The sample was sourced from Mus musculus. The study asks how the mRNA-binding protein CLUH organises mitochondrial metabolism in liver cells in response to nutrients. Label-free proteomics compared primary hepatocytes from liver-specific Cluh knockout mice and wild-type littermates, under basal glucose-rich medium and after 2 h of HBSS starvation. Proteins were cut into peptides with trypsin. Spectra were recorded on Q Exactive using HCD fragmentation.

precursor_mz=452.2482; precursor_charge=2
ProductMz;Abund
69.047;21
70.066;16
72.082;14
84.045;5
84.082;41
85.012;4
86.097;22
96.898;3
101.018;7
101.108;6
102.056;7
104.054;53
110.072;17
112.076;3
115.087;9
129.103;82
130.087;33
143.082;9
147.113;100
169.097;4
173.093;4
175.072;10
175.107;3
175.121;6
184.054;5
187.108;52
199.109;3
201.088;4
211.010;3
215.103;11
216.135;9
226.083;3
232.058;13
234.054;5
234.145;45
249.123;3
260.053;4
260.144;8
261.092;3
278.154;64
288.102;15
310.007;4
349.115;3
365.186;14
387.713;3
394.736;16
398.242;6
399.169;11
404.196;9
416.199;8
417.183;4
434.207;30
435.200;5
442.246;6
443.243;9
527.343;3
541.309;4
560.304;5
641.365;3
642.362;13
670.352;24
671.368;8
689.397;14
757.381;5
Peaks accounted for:
147.113 y1 +K
234.145 y2 +S
689.397 y6
394.736 y7^2 +V
215.103 b2 +DV
442.246 b4 +AR
541.309 b5 +V
670.352 b6 +E
757.381 b7 +S
129.103 y1-H2O
130.087 y1-NH3
216.135 y2-H2O
187.108 a2
642.362 a6
443.243 precursor-H2O^2
72.082 immonium V
84.045 immonium E-H2O
84.082 immonium K-NH3
101.108 immonium K
102.056 immonium E
Best hit: DVARVESK, high, 99%
Modified residues: none; Chemical formula: C37H66N12O14; Share of listed intensity explained: 53%; Bonds covered: 6 of 7; Protein match: Phosphoenolpyruvate carboxykinase [GTP], mitochondrial (Pck2, Q8BH04); Precursor neutral mass: 902.482 Da; Stretches of unproven order: A3-R4